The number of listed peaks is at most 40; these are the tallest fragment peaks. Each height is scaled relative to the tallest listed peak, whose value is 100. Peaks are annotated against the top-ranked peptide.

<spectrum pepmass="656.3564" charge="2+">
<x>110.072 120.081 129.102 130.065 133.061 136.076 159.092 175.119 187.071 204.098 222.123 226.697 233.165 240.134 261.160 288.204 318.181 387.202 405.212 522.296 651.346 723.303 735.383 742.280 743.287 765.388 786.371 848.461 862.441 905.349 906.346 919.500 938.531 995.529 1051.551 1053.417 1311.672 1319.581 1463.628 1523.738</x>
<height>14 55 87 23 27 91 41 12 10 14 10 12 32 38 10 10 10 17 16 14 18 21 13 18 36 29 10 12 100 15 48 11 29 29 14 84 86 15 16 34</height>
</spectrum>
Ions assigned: 110.072 immonium H | 120.081 immonium F | 133.061 y1 | 187.071 y2-NH3 | 204.098 y2 | 233.165 a2 | 261.160 b2 | 318.181 b3 | 995.529 b9 | 1051.551 y10
Candidate: LFGAVEHLQLAN (75%); anything else (25%)
Precursor neutral mass: 1310.698 Da

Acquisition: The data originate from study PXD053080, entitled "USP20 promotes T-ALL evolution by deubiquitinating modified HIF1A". The sample analysed here came from Homo sapiens. Digest: trypsin. Analysis was carried out on Orbitrap Exploris 480. Fragment peaks have been charge-reduced to 1+ wherever their charge could be determined.